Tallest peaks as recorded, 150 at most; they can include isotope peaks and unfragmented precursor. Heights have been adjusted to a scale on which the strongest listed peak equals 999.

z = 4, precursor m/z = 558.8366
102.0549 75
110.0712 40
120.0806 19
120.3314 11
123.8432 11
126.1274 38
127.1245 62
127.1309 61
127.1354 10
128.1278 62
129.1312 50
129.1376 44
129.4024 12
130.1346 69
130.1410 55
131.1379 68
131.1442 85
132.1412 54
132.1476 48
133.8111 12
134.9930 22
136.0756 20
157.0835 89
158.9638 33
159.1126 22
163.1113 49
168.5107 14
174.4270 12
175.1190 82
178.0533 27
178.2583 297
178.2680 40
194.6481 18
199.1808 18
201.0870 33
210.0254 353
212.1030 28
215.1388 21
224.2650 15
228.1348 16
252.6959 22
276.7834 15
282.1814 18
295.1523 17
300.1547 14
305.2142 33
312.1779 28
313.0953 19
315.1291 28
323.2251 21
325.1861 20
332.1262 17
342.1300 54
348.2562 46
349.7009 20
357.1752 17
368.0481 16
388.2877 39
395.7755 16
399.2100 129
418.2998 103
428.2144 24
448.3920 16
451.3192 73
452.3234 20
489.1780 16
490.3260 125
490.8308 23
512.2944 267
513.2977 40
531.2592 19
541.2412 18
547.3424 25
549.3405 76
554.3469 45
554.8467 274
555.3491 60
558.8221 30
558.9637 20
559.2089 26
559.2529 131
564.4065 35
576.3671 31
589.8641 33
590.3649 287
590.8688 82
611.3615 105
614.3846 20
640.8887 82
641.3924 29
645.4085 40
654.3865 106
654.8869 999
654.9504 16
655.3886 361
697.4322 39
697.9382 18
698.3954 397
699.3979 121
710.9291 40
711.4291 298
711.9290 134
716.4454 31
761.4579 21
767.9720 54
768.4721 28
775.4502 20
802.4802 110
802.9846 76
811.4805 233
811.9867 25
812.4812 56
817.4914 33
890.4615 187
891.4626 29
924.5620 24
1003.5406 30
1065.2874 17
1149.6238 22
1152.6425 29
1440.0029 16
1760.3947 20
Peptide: (tmtpro)-IEK(tmtpro)EAEILSVLSHR
Match probability: 99%
PTMs: a TMTpro tag on the N-terminus and a TMTpro tag on K3
Theoretical neutral mass: 2231.3135 Da
Precursor mass error: +1.7 ppm
Explained intensity: 64%
From protein: Mitogen-activated protein kinase kinase kinase 20 (Map3k20, Q9ESL4)
Protein positions: 50-63
Protein's organism: Mus musculus
Measured neutral mass: 2231.317 Da
Annotated peaks: 654.8869 b6²⁺, 698.3954 y6, 655.3886 b6²⁺+i, 711.4291 b7²⁺, 590.3649 b5²⁺, 554.8467 b4²⁺, 512.2944 y4, 811.4805 y7, 711.9290 b7²⁺+i, 399.2100 y3, 490.3260 b3²⁺, 699.3979 y6+i, 802.4802 b9-H2O²⁺, 611.3615 y5, 418.2998 b1, 131.1442 reporter ion, 175.1190 y1, 590.8688 b5²⁺+i, 802.9846 b9-H2O²⁺+i, 102.0549 imm E, 130.1346 reporter ion, 131.1379 reporter ion, 127.1245 reporter ion, 128.1278 reporter ion, 127.1309 reporter ion, 555.3491 b4²⁺+i, 812.4812 y7+i, 130.1410 reporter ion, 132.1412 reporter ion, 767.9720 b8²⁺, 129.1312 reporter ion, 132.1476 reporter ion, 129.1376 reporter ion, 110.0712 imm H, 513.2977 y4+i, 126.1274 reporter ion, 201.0870 int(EA), 305.2142 tag ion, 312.1779 y2, 768.4721 b8²⁺+i, 547.3424 b2, 924.5620 y8, 490.8308 b3²⁺+i, 349.7009 y6²⁺, 295.1523 y2-NH3, 127.1354 reporter ion

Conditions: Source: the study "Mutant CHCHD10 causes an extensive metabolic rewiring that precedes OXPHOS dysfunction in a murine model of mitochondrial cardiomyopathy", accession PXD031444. Species sampled: Mus musculus. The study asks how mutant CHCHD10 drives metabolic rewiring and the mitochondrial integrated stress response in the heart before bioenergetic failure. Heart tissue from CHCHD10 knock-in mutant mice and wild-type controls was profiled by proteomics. The sample: material: heart. Proteins were proteolysed with trypsin. MS2 spectra: HCD, acquired on Orbitrap Fusion Lumos.